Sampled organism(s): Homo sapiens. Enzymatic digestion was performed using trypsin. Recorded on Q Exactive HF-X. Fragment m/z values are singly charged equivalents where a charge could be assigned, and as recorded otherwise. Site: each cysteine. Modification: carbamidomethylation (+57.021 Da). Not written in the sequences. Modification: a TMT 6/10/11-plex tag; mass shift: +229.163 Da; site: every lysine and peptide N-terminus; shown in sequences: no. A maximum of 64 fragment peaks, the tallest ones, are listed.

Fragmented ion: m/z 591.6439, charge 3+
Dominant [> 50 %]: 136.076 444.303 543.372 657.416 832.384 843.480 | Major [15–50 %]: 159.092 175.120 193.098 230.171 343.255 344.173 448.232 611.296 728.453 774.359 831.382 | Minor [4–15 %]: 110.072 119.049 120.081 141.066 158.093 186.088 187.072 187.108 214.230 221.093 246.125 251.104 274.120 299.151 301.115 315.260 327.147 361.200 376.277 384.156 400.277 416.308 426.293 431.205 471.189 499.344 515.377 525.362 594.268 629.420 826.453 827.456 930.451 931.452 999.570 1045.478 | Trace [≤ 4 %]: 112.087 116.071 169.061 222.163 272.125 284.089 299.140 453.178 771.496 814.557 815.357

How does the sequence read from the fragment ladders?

Converting the precursor at m/z 591.6439 (3+) to neutral mass gives 1771.910 Da.

From a start of water plus a proton (19.018), the y ions read from the C-terminal end:
y1 175.120: +156.102 = R
y2 361.200: +186.080 = W
y3 448.232: +87.032 = S
y4 611.296: +163.064 = Y
y5 774.359: +163.063 = Y
y6 831.382: +57.023 = G
y7 930.451: +99.069 = V
y8 1045.478: +115.027 = D
Beyond the last y ion, up to the whole peptide (MH+): 727.44 = residues not identified by this step

b ladder, starting at 1.007 for a proton, read from the N-terminus:
b1 343.255: +342.248 = L/I with the terminal +229.16
b2 444.303: +101.048 = T
b3 543.372: +99.069 = V
b4 657.416: +114.044 = N
b5 728.453: +71.037 = A
b6 843.480: +115.027 = D
b 999.570: +156.090 = a gap (could be R, or G + V, in either order)

matched_peptide = LTVNADVGYYSWR; calculated_mass = 1771.910 Da. Telling L from I takes more than these masses.

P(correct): 99%
What each peak is:
- immonium R-NH3, 112.09
- immonium Y, 136.08
- y1-NH3, 158.09
- immonium W, 159.09
- y1, 175.12
- internal-NA, 186.09
- internal-AD, 187.07
- internal-GY-CO, 193.10
- internal-GY, 221.09
- cleaved tag, 230.17
- internal-SW-CO, 246.13
- internal-YS, 251.10
- internal-DVG, 272.13
- internal-SW, 274.12
- internal-NAD, 301.12
- a1, 315.26
- b1, 343.26
- y2-NH3, 344.17
- y2, 361.20
- internal-GYY, 384.16
- a2, 416.31
- b2-H2O, 426.29
- y3-NH3, 431.21
- b2, 444.30
- y3, 448.23
- internal-GYYS, 471.19
- a3, 515.38
- b3-H2O, 525.36
- b3, 543.37
- y4-NH3, 594.27
- y4, 611.30
- a4, 629.42
- b4, 657.42
- b5, 728.45
- y5, 774.36
- b6-NH3, 826.45
- y6, 831.38
- b6, 843.48
- y7, 930.45
- b8, 999.57
- y8, 1045.48